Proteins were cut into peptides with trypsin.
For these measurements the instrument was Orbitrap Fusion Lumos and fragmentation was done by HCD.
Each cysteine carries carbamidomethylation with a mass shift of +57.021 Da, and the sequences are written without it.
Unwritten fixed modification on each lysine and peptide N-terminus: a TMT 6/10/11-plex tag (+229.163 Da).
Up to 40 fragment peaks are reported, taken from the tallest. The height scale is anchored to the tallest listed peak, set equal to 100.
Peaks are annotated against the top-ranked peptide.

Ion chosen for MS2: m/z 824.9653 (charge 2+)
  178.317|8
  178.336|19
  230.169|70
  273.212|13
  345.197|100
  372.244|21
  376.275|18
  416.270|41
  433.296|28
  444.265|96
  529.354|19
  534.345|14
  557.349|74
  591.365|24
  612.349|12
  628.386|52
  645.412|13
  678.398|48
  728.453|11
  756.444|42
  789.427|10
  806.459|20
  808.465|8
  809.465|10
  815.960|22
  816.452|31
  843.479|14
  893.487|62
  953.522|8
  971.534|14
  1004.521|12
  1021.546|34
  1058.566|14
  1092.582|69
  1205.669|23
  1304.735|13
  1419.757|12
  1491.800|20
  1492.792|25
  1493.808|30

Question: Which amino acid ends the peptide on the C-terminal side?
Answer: Lysine (K).

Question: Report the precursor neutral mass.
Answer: That works out to 1647.916 Da: (m/z − 1.00728) × 2.

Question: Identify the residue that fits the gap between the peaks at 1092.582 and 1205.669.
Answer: That is a gap of 113.087, so it matches leucine or isoleucine (L/I) (residue mass 113.084).

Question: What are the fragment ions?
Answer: 376.275 -> y1+, 433.296 -> y2+, 534.345 -> y3+, 591.365 -> y4+, 678.398 -> y5+, 806.459 -> y6+, 893.487 -> y7+, 1021.546 -> y8+, 1092.582 -> y9+, 1205.669 -> y10+, 1304.735 -> y11+, 345.197 -> b1+, 444.265 -> b2+, 557.349 -> b3+, 628.386 -> b4+, 756.444 -> b5+, 843.479 -> b6+, 971.534 -> b7+, 1058.566 -> b8+, 789.427 -> y6-NH3+, 1004.521 -> y8-NH3+, 953.522 -> b7-H2O+, 416.270 -> a2+, 529.354 -> a3+, 728.453 -> a5+, 815.960 -> precursor-H2O++, 816.452 -> precursor-NH3++, 230.169 -> cleaved tag

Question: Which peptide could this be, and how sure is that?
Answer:
1. DVIAQSQSGTGK	99%